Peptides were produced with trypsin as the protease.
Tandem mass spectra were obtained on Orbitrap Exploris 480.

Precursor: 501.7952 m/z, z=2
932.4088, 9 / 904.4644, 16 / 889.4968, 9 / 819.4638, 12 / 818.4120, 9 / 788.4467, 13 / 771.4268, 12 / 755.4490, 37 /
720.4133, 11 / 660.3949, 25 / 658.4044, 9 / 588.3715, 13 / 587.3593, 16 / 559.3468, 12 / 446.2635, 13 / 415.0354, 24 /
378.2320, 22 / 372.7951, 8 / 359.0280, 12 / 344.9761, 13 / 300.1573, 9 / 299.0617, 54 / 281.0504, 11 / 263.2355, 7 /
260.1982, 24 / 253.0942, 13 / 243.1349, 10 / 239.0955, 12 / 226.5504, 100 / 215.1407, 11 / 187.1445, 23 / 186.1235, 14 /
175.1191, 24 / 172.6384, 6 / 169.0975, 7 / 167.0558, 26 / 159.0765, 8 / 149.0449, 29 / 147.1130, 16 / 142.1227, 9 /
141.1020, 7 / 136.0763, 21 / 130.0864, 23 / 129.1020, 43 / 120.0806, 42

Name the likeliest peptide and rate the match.
  LTQTLGEIK 0.99

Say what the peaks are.
147.1130 [y1 +K]; 260.1982 [y2 +I]; 446.2635 [y4 +GE]; 559.3468 [y5 +L]; 660.3949 [y6 +T]; 788.4467 [y7 +Q]; 889.4968 [y8 +T]; 215.1407 [b2 +LT]; 129.1020 [y1-H2O]; 130.0864 [y1-NH3]; 771.4268 [y7-NH3]; 187.1445 [a2]; 300.1573 [int LGE]

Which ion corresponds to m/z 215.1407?
The signal at m/z 215.1407 corresponds to b2, namely the first 2 residues (LT), charge 1+.

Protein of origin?
Coatomer subunit beta (DAEQUDRAFT_722544, A0A165T4B7, Daedalea quercina), residues 439 to 447 (other genes whose proteins hold it: 1).

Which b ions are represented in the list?
b2.

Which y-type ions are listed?
y1, y2, y4, y5, y6, y7 and y8.